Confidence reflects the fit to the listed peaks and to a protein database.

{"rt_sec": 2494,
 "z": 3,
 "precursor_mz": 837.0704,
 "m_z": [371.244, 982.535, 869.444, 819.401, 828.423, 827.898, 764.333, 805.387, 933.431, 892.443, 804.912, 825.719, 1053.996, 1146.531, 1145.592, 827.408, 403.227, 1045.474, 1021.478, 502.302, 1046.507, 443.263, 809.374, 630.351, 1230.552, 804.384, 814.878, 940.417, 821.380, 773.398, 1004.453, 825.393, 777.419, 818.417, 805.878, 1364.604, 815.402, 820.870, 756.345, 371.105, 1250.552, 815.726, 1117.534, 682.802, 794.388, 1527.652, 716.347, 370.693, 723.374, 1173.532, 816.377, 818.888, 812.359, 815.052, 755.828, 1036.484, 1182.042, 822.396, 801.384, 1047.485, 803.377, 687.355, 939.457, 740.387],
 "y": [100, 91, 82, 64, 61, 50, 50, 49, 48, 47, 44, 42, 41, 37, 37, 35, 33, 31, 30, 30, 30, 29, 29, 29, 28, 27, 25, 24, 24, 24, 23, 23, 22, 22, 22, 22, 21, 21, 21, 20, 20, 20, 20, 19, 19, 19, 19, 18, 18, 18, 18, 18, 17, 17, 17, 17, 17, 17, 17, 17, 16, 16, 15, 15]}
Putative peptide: TSRPENAIIYNNN[Deamidated]EDFQVGQAK (confidence 50%) / TSRPENAIIYNN[Deamidated]NEDFQVGQAK (confidence 45%) / TSRPENAIIYN[Deamidated]NNEDFQVGQAK (confidence 5%)
The site of the modification is ambiguous.
Protein match: Transketolase (TKT, P29401)
Location: 472-493
Taxon: Homo sapiens
Observed mass: 2508.189 Da
Explained peaks, assuming the first:
982.535,b9
869.444,b8
764.333,y13^2+
892.443,y8
1053.996,b18^2+
1146.531,b20^2+
1145.592,b10
403.227,y4
1045.474,b18-NH3^2+
1021.478,y9
502.302,y5
809.374,b14^2+
630.351,y6
940.417,b16^2+
1004.453,b17^2+
777.419,y7
1364.604,y12
820.870,y14^2+
756.345,b7
1250.552,y11
682.802,y12^2+
1527.652,y13
1173.532,b21-NH3^2+
812.359,y14-NH3^2+
755.828,y13-NH3^2+
1182.042,b21^2+
803.377,y21^3+
687.355,b12^2+

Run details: The sample was prepared from Homo sapiens. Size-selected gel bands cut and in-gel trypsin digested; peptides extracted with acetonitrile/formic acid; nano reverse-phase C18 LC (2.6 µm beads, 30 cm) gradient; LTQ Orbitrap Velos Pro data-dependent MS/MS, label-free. Experimental condition: material: cerebral cortex; time: adult. Digestion was done with trypsin. Acquisition details: instrument LTQ Orbitrap Velos, fragmentation CID.